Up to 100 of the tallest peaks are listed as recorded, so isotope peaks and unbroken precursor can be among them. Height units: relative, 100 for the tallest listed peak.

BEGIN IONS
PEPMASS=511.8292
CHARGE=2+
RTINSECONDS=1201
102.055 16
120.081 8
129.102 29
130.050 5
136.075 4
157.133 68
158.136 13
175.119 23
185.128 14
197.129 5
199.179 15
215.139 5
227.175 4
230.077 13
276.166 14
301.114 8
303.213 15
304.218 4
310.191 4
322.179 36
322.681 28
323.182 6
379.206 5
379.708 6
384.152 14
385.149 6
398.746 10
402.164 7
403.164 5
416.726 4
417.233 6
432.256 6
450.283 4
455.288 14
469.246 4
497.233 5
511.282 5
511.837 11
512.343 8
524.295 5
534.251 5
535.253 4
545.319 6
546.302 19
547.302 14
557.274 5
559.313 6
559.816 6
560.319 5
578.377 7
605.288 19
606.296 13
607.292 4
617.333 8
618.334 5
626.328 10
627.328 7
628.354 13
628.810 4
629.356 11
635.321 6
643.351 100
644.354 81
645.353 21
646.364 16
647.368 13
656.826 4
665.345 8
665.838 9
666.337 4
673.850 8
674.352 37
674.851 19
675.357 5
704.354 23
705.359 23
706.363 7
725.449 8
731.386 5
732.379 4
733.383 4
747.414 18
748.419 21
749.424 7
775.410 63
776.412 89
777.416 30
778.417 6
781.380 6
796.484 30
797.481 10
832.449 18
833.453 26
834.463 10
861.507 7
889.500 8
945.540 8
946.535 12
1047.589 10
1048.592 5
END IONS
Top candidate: IIAFKFKR (good)
Chemical formula: C51H83N13O9
Mass error: +0.2 ppm
Matched intensity: 11%
Cleavages seen: 7 of 7
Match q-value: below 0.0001
From protein: Large ribosomal subunit protein bL21 (rplU, B2UNV2)
Position in protein: 74-81
Species: Akkermansia muciniphila
Measured neutral mass: 1021.644 Da
Stretches of unproven order: none
Ions assigned:
796.484 y6
175.119 y1
199.179 a2
303.213 y2
455.288 y7++
398.746 y6++
797.481 y6 M+1
725.449 y5
120.081 F immonium
578.377 y4
450.283 y3
227.175 b2
304.218 y2 M+1
Probably mixed in: AINDATIKVAEETR (3+), giving b2 185.128, y2 276.166, y4 534.251, y5 605.288, y6 704.354, y7 832.449, y8 945.540

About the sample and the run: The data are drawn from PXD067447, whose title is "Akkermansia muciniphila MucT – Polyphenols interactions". The sample material stems from Akkermansia muciniphila ATCC BAA-835. Digestion protease: trypsin. Instrument used: Orbitrap Exploris 480. Fragmentation used: HCD.